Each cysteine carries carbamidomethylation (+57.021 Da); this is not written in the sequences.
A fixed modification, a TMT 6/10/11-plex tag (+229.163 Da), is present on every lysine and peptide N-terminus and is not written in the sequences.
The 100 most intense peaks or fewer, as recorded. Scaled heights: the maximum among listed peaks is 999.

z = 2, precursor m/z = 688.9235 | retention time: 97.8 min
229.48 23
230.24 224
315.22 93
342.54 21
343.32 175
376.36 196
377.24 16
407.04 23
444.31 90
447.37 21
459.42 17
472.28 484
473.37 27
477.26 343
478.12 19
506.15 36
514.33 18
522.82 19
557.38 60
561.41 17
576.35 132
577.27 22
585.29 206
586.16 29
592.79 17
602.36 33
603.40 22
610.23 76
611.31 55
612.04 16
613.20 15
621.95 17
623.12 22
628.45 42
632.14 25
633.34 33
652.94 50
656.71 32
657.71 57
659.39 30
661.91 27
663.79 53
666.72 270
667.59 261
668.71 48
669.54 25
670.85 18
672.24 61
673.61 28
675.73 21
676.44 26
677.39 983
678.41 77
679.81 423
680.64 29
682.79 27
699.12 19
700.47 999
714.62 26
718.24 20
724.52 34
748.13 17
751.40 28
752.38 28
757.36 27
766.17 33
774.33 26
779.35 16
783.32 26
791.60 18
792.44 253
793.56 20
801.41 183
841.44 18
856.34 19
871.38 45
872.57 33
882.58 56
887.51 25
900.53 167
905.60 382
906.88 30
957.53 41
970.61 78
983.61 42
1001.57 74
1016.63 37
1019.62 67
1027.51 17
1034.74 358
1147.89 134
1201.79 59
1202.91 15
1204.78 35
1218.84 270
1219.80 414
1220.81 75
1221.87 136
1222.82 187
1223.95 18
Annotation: y1 +K (376.36) | y2 +T (477.26) | y3 +V (576.35) | y4 +T (677.39) | y5 +D (792.44) | y6 +L (905.60) | y7 +E (1034.74) | b1 +L (343.32) | b2 +E (472.28) | b3 +L (585.29) | b4 +D (700.47) | b5 +T (801.41) | b6 +V (900.53) | b7 +T (1001.57) | y4-H2O (659.39) | y6-H2O (887.51) | y7-H2O (1016.63) | b6-H2O (882.58) | b7-H2O (983.61) | a1 (315.22) | a2 (444.31) | a3 (557.38) | prec-H2O^2 (679.81) | y1 isotope (377.24) | b2 isotope (473.37) | y2 isotope (478.12) | y3 isotope (577.27) | b3 isotope (586.16) | y4 isotope (678.41) | y5 isotope (793.56)
Shortlist:
- LELDTVTK [secure, 99%]
Modified residues: only the fixed ones | Chemical formula: C56[13C]8H111N11[15N]2O19 | Precursor mass error: -0.3 ppm | Bond coverage: 7 of 7 | Species: Paratrimastix pyriformis | Precursor neutral mass: 1375.832 Da

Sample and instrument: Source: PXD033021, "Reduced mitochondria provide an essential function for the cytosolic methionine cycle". Species of origin: Paratrimastix pyriformis. The sample: material: cells; tmt channels: differential centrifugation subcellular fractions (LOPIT). The protease used was trypsin. Measured on Orbitrap Fusion (CID). Fragment tolerance: 0.5 m/z.